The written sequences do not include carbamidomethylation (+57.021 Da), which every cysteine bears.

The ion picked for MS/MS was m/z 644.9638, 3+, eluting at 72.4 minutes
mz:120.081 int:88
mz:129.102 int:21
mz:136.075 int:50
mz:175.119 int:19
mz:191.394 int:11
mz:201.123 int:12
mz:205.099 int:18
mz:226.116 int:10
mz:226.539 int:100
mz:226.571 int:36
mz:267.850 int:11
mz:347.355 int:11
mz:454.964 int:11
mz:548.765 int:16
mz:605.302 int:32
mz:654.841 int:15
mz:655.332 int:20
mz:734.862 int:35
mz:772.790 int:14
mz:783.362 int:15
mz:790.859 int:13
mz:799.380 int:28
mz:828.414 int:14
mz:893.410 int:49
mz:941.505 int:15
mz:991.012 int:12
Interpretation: FGMECVIYMGAEDVRR
Confidence in the match: firm, 99%
Modified residues: only the fixed ones | Formula: C82H129N23O25S3 | Calculated monoisotopic mass: 1931.8692 Da | Matched intensity: 54% | From protein: Tryptophan synthase (FOMPIDRAFT_1022172, S8G197) | Position in protein: 363-378 | Measured neutral mass: 1931.870 Da
Annotation:
mz:120.081 int:88 = Imm-F
mz:129.102 int:21 = ?
mz:136.075 int:50 = Imm-Y
mz:175.119 int:19 = y1
mz:191.394 int:11 = ?
mz:201.123 int:12 = ?
mz:205.099 int:18 = b2
mz:226.116 int:10 = ?
mz:226.539 int:100 = ?
mz:226.571 int:36 = ?
mz:267.850 int:11 = ?
mz:347.355 int:11 = ?
mz:454.964 int:11 = ?
mz:548.765 int:16 = y9 2+
mz:605.302 int:32 = y10 2+
mz:654.841 int:15 = y11 2+
mz:655.332 int:20 = ?
mz:734.862 int:35 = y12 2+
mz:772.790 int:14 = ?
mz:783.362 int:15 = ?
mz:790.859 int:13 = y13-NH3 2+
mz:799.380 int:28 = y13 2+
mz:828.414 int:14 = ?
mz:893.410 int:49 = y15 2+
mz:941.505 int:15 = ?
mz:991.012 int:12 = ?

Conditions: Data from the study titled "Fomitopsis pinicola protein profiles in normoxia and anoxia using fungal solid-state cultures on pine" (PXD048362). The sample originates from Fomitopsis pinicola. Cleavage enzyme: trypsin. The instrument in this experiment was Orbitrap Exploris 480.